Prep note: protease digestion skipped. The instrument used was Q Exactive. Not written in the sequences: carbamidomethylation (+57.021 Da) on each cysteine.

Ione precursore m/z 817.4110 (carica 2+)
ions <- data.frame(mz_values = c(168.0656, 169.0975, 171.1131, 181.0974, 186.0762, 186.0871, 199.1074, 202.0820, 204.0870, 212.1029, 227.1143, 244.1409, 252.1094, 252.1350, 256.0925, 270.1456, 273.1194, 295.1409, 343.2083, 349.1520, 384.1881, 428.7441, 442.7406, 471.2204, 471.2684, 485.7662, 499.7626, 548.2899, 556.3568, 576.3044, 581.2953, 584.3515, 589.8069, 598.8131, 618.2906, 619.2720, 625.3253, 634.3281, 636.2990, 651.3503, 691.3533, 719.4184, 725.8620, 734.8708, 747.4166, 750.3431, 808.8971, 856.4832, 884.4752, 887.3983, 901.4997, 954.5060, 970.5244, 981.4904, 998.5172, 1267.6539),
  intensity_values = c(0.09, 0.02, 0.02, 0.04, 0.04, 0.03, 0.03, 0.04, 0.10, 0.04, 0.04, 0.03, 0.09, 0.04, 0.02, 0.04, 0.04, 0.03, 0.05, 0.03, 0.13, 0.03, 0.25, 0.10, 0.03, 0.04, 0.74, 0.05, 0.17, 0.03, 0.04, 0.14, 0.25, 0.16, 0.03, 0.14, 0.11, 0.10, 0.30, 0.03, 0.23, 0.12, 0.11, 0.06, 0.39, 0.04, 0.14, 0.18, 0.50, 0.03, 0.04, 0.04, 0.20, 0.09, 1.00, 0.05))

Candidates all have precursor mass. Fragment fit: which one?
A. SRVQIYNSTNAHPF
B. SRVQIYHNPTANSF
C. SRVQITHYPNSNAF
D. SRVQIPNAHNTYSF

B, SRVQIYHNPTANSF. How many b and y ions match? 7 for A, 18 for B, 6 for C and 6 for D.

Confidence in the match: confident, 99%
Peak labels:
636.2990: y6+
750.3431: y7+
887.3983: y8+
244.1409: b2+
343.2083: b3+
471.2684: b4+
584.3515: b5+
747.4166: b6+
884.4752: b7+
442.7406: b7++
998.5172: b8+
499.7626: b8++
548.2899: b9++
598.8131: b10++
1267.6539: b11+
634.3281: b11++
691.3533: b12++
734.8708: b13++
349.1520: y3-H2O+
618.2906: y6-H2O+
619.2720: y6-NH3+
227.1143: b2-NH3+
981.4904: b8-NH3+
589.8069: b10-H2O++
625.3253: b11-H2O++
725.8620: b13-H2O++
556.3568: a5+
719.4184: a6+
856.4832: a7+
970.5244: a8+
808.8971: prec-NH3++
171.1131: internal PT-CO
181.0974: internal PT-H2O
186.0871: internal AN
199.1074: internal PT
202.0820: internal NS
212.1029: internal NP
252.1094: internal HN
252.1350: internal PTA-H2O
270.1456: internal PTA
273.1194: internal ANS
384.1881: internal NPTA
471.2204: internal PTANS